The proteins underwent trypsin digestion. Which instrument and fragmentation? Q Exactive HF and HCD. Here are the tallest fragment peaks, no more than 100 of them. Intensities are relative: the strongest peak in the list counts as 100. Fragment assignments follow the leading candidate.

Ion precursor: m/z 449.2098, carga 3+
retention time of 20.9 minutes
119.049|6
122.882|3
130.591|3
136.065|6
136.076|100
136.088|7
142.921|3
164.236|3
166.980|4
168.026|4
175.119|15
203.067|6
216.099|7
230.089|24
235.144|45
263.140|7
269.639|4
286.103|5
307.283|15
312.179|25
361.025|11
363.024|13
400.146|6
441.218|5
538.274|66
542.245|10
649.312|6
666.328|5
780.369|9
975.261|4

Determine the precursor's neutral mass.
Neutral mass: 1344.608 Da; formula: (m/z − 1.00728) × 3.

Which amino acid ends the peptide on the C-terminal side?
Arginine (R)

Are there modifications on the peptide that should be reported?
No, none to report.

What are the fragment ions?
y1 (175.119); y2 (312.179); y3 (441.218); y4 (538.274); y4 2+ (269.639); y5 (666.328); y6 (780.369); y9 2+ (542.245); b2 (263.140); y5-NH3 (649.312); a2 (235.144); internal SD (203.067); internal TN (216.099); imm Y (136.076)

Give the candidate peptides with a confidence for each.
YVSDTNQPEHR
Match probability: 99%

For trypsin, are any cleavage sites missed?
Zero missed sites.

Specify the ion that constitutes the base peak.
m/z 136.076 corresponds to imm Y, i.e. the immonium ion of tyrosine.